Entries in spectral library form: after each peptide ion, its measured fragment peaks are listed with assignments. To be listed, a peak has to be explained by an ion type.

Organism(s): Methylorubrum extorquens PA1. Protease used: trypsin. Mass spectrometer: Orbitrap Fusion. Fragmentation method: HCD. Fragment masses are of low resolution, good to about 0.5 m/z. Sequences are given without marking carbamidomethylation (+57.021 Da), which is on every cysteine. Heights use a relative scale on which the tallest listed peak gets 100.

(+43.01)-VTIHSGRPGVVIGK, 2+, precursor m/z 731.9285
143.2|25 <b1>; 147.1|18 <y1>; 204.0|44 <y2>; 216.2|31 <a2>; 226.1|34 <b2-H2O>; 244.1|39 <b2>; 317.1|18 <y3>; 416.2|30 <y4>
553.7|68 <y11^2+>; 563.3|34 <b5-H2O>; 669.5|31 <y7>; 723.0|100 <prec-H2O^2+>; 794.5|24 <b7>; 969.7|79 <y10>; 1047.6|31 <b10>; 1106.8|48 <y11>
1146.7|30 <b11>
Certainty: probable

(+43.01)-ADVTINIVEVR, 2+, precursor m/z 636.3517
115.1|8 <b1>; 175.2|25 <y1>; 230.0|32 <b2>; 274.1|27 <y2>; 301.1|15 <a3>; 329.1|46 <b3>; 403.3|22 <y3>; 412.3|68 <b4-H2O>
413.3|10 <b4-H2O isotope>; 430.1|30 <b4>; 502.4|45 <y4>; 525.3|24 <b5-H2O>; 579.6|9 <y10^2+>; 729.5|94 <y6>; 730.6|25 <y6 isotope>; 770.4|10 <b7>
825.5|6 <y7-NH3>; 842.6|45 <y7>; 843.6|27 <y7 isotope>; 943.6|100 <y8>; 944.6|31 <y8 isotope>; 1157.7|16 <y10>
Certainty: probable

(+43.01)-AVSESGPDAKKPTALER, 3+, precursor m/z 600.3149
115.2|8 <b1>; 175.2|7 <y1>; 214.1|18 <b2>; 304.2|3 <y2>; 613.4|9 <y11^2+>; 642.0|16 <y12^2+>; 685.6|33 <y13^2+>; 686.4|20 <y6>
687.3|6 <y6 isotope>; 750.1|16 <y14^2+>; 793.5|100 <y15^2+>; 814.6|7 <y7>; 815.5|3 <y7 isotope>; 833.9|9 <y16-H2O^2+>; 843.0|18 <y16^2+>; 942.7|5 <y8>
1013.7|5 <y9>
Certainty: probable

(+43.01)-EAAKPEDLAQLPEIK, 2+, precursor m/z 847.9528
129.1|56 <y1-H2O>; 147.3|3 <y1>; 173.2|7 <b1>; 226.2|6 <b2-H2O>; 244.0|53 <b2>; 260.3|11 <y2>; 315.1|28 <b3>; 425.2|3 <b4-H2O>
486.3|36 <y4>; 487.3|6 <y4 isotope>; 540.2|2 <b5>; 691.4|9 <y12^2+>; 762.0|9 <y14^2+>; 767.4|6 <b7-NH3>; 784.4|6 <b7>; 798.5|4 <y7>
839.8|36 <prec-NH3^2+>; 911.6|6 <y8>; 1026.7|3 <y9>; 1155.7|3 <y10>; 1192.6|3 <b11-NH3>; 1252.8|100 <y11>; 1253.8|34 <y11 isotope>; 1380.9|5 <y12>
Certainty: probable